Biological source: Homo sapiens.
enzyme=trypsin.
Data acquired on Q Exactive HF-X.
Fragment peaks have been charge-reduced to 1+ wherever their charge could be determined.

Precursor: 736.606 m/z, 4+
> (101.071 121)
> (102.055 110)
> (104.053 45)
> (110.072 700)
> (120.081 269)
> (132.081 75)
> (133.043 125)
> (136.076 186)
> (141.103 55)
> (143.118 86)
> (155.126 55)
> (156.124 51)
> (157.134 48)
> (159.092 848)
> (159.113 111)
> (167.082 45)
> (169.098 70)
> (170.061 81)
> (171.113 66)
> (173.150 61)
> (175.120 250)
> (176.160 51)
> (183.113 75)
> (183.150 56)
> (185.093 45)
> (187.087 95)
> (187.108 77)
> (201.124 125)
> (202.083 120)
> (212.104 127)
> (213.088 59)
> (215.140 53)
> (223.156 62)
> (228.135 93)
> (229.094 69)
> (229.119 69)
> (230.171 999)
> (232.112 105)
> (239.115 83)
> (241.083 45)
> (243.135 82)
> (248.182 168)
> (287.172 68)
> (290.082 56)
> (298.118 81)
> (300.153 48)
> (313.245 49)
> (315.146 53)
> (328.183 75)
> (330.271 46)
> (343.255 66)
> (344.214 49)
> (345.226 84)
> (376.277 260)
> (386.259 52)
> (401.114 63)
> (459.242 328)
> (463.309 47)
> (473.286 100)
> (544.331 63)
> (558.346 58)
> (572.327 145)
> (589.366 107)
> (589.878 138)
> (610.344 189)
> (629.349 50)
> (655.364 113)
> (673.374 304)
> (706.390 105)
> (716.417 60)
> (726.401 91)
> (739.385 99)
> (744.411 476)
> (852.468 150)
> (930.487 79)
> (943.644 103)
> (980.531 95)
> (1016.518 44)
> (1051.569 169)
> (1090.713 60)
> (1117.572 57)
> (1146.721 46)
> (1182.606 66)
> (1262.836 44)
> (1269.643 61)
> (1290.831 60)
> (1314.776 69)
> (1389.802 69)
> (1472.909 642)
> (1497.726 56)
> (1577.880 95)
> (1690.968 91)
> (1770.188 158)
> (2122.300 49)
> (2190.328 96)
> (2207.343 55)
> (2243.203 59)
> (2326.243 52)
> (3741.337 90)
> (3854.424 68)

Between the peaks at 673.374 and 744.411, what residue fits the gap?
Between the peaks lies a gap of 71.037, matching alanine (A), for which the residue mass is 71.037.

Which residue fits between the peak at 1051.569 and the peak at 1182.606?
Here the gap is 131.037, a match for methionine (M) with its residue mass of 131.040.

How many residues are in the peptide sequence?
The peptide is 23 residues long.

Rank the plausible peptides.
(+229.16)-NDITAWQEC(+57.02)VNNSMAQLEHQAVR (99%)

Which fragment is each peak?
101.071 imm(Q), 102.055 imm(E), 104.053 imm(M), 110.072 imm(H), 133.043 imm(C(cam)), 159.092 imm(W), 175.120 y1, 230.171 cleaved tag, 344.214 b1, 345.226 y3, 459.242 b2, 473.286 y4, 544.331 a3, 572.327 b3, 610.344 y5, 655.364 b4-H2O, 673.374 b4, 716.417 a5, 726.401 b5-H2O, 739.385 y6, 744.411 b5, 852.468 y7, 930.487 b6, 980.531 y8, 1051.569 y9, 1182.606 y10, 1269.643 y11, 1497.726 y13